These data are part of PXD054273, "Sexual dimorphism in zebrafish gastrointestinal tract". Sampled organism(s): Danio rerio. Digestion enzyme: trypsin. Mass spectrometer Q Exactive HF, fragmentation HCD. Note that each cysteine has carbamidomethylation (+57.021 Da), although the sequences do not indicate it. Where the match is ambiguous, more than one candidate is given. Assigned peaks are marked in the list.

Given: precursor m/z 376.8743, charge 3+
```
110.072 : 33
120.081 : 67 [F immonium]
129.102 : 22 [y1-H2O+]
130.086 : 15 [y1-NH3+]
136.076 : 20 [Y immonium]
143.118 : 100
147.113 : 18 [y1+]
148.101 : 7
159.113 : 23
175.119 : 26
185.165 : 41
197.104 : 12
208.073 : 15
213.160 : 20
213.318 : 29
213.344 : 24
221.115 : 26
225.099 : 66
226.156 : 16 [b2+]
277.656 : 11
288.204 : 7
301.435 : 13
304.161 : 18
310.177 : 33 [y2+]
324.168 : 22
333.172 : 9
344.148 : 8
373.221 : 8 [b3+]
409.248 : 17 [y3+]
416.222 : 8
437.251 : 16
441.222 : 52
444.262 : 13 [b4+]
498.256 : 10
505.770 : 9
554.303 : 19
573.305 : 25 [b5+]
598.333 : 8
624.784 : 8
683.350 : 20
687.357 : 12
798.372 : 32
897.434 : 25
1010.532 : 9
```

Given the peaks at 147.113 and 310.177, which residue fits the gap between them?
The distance between the peaks is 163.064, which fits the residue mass of tyrosine (Y), 163.063.

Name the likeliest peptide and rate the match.
KPFAEFVYK
How sure: 0.99

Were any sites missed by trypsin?
None.